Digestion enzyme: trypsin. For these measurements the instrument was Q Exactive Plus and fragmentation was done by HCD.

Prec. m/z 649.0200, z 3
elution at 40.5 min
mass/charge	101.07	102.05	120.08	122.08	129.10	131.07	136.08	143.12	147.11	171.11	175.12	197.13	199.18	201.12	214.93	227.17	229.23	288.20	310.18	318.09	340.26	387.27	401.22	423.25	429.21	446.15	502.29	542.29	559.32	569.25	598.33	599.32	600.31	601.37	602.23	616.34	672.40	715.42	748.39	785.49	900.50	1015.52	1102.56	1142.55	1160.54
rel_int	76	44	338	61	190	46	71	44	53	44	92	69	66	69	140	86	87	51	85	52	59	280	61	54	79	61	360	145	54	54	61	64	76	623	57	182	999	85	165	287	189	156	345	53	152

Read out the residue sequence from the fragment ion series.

The precursor's neutral mass is 1944.038 Da, given m/z 649.0200 and charge 3+.

y series, C-terminal end first, starting from the mass of water plus a proton (19.018):
y1 175.12: +156.10 = R
y2 288.20: +113.08 = L/I
y3 387.27: +99.07 = V
y4 502.29: +115.02 = D
y5 601.37: +99.08 = V
y6 672.40: +71.03 = A
y7 785.49: +113.09 = L/I
y8 900.50: +115.01 = D
y9 1015.52: +115.02 = D
y10 1102.56: +87.04 = S
The last y ion falls 842.49 short of MH+, which corresponds to a stretch of undetermined residues

b ladder as read from the N-terminus, with a proton (1.007) as the base:
b ion 559.32: +558.31 = a stretch of undetermined residues
b ion 616.34: +57.02 = G
b ion 715.42: +99.08 = V

Joining the ladders at b 715.42 and y 1102.56: 128.07 = Q

Together the steps give [558.31 Da]GVQSDDLAVDVLR, with each open stretch written as its mass. Each L may be isoleucine.

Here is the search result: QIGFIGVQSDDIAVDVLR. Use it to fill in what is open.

- QIGFI: calculated 558.317, observed 558.31
Total: 1944.032 Da calculated, 1944.038 Da from the precursor.

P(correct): 0.99
Annotation:
| m/z | ion |
|---|---|
| 101.07 | a1 |
| 120.08 | imm(F) |
| 143.12 | int IG-CO |
| 171.11 | int IG |
| 175.12 | y1 |
| 288.20 | y2 |
| 318.09 | int SDD |
| 387.27 | y3 |
| 429.21 | b4-NH3 |
| 446.15 | int QSDD |
| 502.29 | y4 |
| 542.29 | b5-NH3 |
| 559.32 | b5 |
| 598.33 | b6-H2O |
| 599.32 | b6-NH3 |
| 601.37 | y5 |
| 616.34 | b6 |
| 672.40 | y6 |
| 715.42 | b7 |
| 785.49 | y7 |
| 900.50 | y8 |
| 1015.52 | y9 |
| 1102.56 | y10 |
| 1142.55 | b11-H2O |
| 1160.54 | b11 |